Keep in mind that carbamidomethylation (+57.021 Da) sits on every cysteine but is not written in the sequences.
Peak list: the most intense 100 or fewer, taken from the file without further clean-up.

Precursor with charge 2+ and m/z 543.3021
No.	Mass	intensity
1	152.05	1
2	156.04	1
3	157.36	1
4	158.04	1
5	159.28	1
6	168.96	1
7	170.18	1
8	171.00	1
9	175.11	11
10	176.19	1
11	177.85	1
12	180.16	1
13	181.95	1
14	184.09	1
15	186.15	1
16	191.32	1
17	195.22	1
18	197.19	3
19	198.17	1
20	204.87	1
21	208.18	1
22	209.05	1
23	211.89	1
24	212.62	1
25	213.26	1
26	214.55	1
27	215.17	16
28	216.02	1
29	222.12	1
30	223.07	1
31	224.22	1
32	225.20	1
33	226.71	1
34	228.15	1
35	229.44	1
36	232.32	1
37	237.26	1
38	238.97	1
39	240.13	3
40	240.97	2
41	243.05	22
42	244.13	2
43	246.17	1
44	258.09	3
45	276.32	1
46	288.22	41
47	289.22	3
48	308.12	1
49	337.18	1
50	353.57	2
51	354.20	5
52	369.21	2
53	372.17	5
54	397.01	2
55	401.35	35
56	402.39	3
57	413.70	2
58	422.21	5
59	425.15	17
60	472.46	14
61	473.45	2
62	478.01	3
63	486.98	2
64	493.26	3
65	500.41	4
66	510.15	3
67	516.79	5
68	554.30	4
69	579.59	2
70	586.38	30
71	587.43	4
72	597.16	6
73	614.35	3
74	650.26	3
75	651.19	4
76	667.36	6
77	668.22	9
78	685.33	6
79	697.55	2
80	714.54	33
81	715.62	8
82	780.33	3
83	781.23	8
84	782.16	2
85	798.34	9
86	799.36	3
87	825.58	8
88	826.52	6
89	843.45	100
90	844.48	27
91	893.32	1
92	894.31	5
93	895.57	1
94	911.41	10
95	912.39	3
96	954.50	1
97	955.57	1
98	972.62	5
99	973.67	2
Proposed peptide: LEEQNAIIR
Conf.: almost certain, 99%
Other candidates: none found
Modifications: none | Elemental formula: C46H80N14O16 | Calculated monoisotopic mass: 1084.5877 Da | Precursor error: +1.8 ppm | Explained intensity: 82% | Cleavages seen: 8 of 8 | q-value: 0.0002 | Taxon: Bacillus subtilis | Residues whose order the peaks leave open: none
Annotated peaks: 175.11 (y1) | 288.22 (y2) | 401.35 (y3) | 472.46 (y4) | 586.38 (y5) | 714.54 (y6) | 843.45 (y7) | 422.21 (y7²⁺) | 972.62 (y8) | 243.05 (b2) | 372.17 (b3) | 500.41 (b4) | 614.35 (b5) | 685.33 (b6) | 798.34 (b7) | 911.41 (b8) | 825.58 (y7-H2O) | 354.20 (b3-H2O) | 597.16 (b5-NH3) | 667.36 (b6-H2O) | 668.22 (b6-NH3) | 780.33 (b7-H2O) | 781.23 (b7-NH3) | 215.17 (a2) | 402.39 (y3+i) | 473.45 (y4+i) | 587.43 (y5+i) | 715.62 (y6+i) | 782.16 (b7-NH3+i) | 799.36 (b7+i) | 844.48 (y7+i) | 912.39 (b8+i) | 973.67 (y8+i)

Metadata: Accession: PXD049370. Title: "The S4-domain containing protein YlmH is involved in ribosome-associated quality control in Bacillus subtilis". The biological source of the sample is Bacillus subtilis subsp. subtilis str. 168. Sample details: strain: 168; material: cells; medium: LB; extract: anti-FLAG affinity pull-down, in-gel tryptic digest. Cleaved with trypsin. The mass spectrometer was Q Exactive Plus. Fragment masses are of low resolution, good to about 0.5 m/z.